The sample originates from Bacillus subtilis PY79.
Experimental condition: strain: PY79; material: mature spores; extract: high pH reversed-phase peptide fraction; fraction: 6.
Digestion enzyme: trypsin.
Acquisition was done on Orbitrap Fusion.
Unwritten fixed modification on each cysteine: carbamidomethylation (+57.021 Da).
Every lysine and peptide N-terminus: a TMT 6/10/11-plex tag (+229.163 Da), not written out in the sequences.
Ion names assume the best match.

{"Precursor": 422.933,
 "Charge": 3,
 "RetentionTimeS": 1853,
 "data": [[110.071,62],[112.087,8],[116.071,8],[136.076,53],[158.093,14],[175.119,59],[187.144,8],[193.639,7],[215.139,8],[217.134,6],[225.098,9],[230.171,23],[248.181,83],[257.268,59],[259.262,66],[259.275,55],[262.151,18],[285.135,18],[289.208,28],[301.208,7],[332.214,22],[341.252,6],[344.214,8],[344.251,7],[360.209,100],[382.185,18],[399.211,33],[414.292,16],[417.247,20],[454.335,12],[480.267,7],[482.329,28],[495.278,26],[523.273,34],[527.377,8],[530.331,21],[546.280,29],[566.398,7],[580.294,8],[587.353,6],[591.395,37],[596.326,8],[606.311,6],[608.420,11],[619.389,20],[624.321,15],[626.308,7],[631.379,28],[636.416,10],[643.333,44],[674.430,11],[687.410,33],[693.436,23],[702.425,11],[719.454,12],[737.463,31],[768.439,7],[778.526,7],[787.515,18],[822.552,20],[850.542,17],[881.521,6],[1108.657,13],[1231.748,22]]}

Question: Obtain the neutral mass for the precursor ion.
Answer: The m/z less the proton mass (1.00728), all multiplied by 3, is 1265.777 Da.

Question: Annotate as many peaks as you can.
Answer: y1 +R 175.12, y3 +LE 417.25, y4 +I 530.33, y5 +T 631.38, y6 +H 768.44, y7 +L 881.52, b1++ +R 193.64, b3 +LH 636.42, b4 +T 737.46, b5 +I 850.54, y1-NH3 158.09, b2-NH3 482.33, b3-NH3 619.39, b4-H2O 719.45, a3 608.42, a5 822.55, Imm-H 110.07, Imm-R-NH3 112.09, cleaved tag 230.17

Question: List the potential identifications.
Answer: RLHTILER [very high, 99%]